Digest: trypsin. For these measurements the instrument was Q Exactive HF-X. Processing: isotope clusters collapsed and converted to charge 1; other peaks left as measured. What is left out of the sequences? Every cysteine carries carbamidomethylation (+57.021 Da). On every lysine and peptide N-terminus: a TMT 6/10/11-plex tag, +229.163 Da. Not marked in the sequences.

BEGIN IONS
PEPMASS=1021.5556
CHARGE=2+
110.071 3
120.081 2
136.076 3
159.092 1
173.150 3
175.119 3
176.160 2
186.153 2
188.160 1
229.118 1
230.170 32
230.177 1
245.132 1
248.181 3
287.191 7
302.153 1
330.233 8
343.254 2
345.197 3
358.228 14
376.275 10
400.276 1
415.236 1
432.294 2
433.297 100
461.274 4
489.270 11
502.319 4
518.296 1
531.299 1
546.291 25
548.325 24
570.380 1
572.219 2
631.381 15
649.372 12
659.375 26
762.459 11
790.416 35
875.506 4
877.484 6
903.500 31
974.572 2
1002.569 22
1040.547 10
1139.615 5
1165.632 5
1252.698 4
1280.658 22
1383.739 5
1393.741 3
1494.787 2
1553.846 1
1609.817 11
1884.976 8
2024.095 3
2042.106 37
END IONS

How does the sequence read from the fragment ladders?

Precursor record: m/z 1021.5556 | charge 2+ | neutral mass 2041.097 Da.

In the y series, reading runs from the C-terminus and begins at water plus a proton (19.018):
y1 376.275: +357.257 = K(+229.16)
y2 433.297: +57.022 = G
y3 548.325: +115.028 = a mass that would fit D
y4 649.372: +101.047 = T
y5 762.459: +113.087 = L/I
y6 877.484: +115.025 = D
y7 1040.547: +163.063 = Y
y8 1139.615: +99.068 = V
y9 1252.698: +113.083 = L/I
y10 1383.739: +131.041 = M
y12 1553.846: +170.107 = possibly A + V, or G + L/I
Last y ion to whole peptide (MH+): 488.26 = possibly C(+57.02) + V, or M + Q, after taking off the terminal +229.16

b series read N-terminus first; origin at a proton (1.007):
b1 287.191: +286.184 = G with the terminal +229.16
b2 358.228: +71.037 = A
b3 489.270: +131.042 = M
b4 546.291: +57.021 = G
b5 659.375: +113.084 = L/I
b6 790.416: +131.041 = M
b7 903.500: +113.084 = L/I
b8 1002.569: +99.069 = V
b9 1165.632: +163.063 = Y
b10 1280.658: +115.026 = D
b11 1393.741: +113.083 = L/I
b12 1494.787: +101.046 = T
b13 1609.817: +115.030 = a mass that would fit D
Step from the final b ion to the whole peptide (MH+ - H2O): 414.28 = possibly G + K(+229.16)

Partial sequence: GAMGLMLVYDLT<gap 115.030>GK. Each L may be isoleucine.

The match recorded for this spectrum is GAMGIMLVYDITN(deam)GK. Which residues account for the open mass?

115.030 = N(deam) (calculated 115.027)
Peptide mass: 2041.099 Da (calculated).

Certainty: high, 99%
Fragment ions:
376.275  y1
433.297  y2
548.325  y3
649.372  y4
762.459  y5
877.484  y6
1040.547  y7
1139.615  y8
1252.698  y9
1383.739  y10
1553.846  y12
287.191  b1
358.228  b2
489.270  b3
546.291  b4
659.375  b5
790.416  b6
903.500  b7
1002.569  b8
1165.632  b9
1280.658  b10
1393.741  b11
1494.787  b12
1609.817  b13
531.299  y3-NH3
330.233  a2
461.274  a3
518.296  a4
631.381  a5
875.506  a7
974.572  a8
2042.106  p
229.118  int(DI)
245.132  int(IM)
302.153  int(MGI)
415.236  int(GIML)
136.076  immonium Y
230.170  tag ion